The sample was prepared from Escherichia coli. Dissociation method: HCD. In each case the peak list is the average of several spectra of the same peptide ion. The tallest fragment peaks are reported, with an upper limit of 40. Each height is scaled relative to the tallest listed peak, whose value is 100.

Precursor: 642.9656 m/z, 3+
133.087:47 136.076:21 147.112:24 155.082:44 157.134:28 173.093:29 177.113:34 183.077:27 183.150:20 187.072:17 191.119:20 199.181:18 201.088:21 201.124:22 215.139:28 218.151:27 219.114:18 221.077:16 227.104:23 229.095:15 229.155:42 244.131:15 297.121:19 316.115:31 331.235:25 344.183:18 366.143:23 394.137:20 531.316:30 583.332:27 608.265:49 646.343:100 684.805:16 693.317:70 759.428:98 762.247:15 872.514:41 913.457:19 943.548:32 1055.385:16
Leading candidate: EC(gsh)DALFALLDAELAK
ID confidence: 0.99
Modifications: glutathionylation on C2
Formula: C82H131N19O30S2
Calculated monoisotopic mass: 1925.8751 Da
Organism: Escherichia coli
Order taken from the database: E1-F6, A11-E12
Peak annotations: y6 = 646.343; y7 = 759.428; y8 = 872.514; y9 = 943.548; DAE internal = 316.115; y5 = 531.316; y2 = 218.151; y3 = 331.235; y1 = 147.112; y2-NH3 = 201.124; b7 = 1055.385